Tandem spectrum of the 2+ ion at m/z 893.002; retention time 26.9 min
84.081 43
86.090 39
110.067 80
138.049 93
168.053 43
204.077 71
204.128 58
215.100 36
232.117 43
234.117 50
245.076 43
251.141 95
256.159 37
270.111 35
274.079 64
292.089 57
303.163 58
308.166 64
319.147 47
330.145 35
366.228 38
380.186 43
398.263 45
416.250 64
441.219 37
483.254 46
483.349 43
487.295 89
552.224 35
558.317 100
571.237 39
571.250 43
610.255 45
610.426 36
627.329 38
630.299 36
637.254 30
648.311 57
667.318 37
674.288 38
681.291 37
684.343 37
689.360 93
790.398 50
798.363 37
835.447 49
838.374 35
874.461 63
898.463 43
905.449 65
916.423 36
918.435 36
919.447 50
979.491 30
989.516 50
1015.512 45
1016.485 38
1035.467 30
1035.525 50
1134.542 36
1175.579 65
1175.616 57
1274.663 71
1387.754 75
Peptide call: KVGILVWDLITEVN[+0.9840]GK
Assignment confidence: 0.55
Other candidates: none found
Fragment matches: 84.081 (Imm-K-NH3) | 610.426 (b6) | 630.299 (y6-H2O) | 648.311 (y6) | 989.516 (y9) | 1175.579 (y10) | 1274.663 (y11) | 1387.754 (y12)

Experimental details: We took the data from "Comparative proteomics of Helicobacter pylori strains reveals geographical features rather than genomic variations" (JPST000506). Sample conditions: organism: Helicobacter pylori. Digest: trypsin.